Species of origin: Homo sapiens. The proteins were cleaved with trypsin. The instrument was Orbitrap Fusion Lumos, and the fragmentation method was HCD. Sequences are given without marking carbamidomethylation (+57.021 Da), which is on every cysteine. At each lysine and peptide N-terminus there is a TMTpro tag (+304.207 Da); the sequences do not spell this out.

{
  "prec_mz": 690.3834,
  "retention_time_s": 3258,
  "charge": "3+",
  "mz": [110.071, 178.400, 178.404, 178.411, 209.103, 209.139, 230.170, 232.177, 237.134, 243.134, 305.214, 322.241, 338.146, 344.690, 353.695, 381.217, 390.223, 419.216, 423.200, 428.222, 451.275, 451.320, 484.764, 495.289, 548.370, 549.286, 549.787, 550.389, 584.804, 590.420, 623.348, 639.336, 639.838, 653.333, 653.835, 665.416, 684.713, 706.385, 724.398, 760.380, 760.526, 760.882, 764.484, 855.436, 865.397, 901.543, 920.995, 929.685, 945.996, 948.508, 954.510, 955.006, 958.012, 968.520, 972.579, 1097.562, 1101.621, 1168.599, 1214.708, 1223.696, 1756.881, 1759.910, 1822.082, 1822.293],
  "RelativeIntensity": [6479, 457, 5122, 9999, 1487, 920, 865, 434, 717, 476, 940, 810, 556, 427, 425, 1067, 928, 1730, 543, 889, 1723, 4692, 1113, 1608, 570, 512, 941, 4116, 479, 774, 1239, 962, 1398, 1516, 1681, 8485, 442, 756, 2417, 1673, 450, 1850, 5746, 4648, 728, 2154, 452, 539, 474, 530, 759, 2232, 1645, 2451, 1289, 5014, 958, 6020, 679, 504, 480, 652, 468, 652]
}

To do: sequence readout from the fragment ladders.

The uncharged mass of the precursor at m/z 690.3834 (3+) is 2068.128 Da.

The y-ion series, read from the C-terminus, with a start of 19.018 (water plus a proton):
y1 451.320: +432.302 = K(+304.21)
y2 550.389: +99.069 = V
y3 665.416: +115.027 = D
y4 764.484: +99.068 = V
y5 901.543: +137.059 = H
y6 972.579: +71.036 = A
y7 1101.621: +129.042 = E
y8 1214.708: +113.087 = L/I
From: last y ion; to: whole peptide (MH+); difference: 854.43 = a gap, not read here

b series, N-terminal end first, starting from the mass of a proton (1.007):
b1 495.289: +494.282 = W(+3.99) with the terminal +304.21
b2 623.348: +128.059 = Q
b3 724.398: +101.050 = T
b4 855.436: +131.038 = M
b5 968.520: +113.084 = L/I
b6 1097.562: +129.042 = E
b7 1168.599: +71.037 = A

Record: peptide W[Trp->Kynurenin]QTMIEAHVDVK, matched; mass 2068.127 Da, calculated. The ladders do not distinguish L from I.

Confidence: 0.90
Matched peaks: imm. H 110.071, int AH 209.103, int HV-CO 209.139, int HV 237.134, int IE 243.134, intact tag 305.214, int EAH 338.146, int AHVD 423.200, y5²⁺ 451.275, y1 451.320, b1 495.289, y2 550.389, b2 623.348, b8²⁺ 653.333, b8²⁺ isotope 653.835, y3 665.416, precursor-NH3³⁺ 684.713, b3-H2O 706.385, b3 724.398, b10²⁺ 760.380, b10²⁺ isotope 760.882, y4 764.484, b4 855.436, y5 901.543, b5 968.520, y6 972.579, b6 1097.562, y7 1101.621, b7 1168.599, y8 1214.708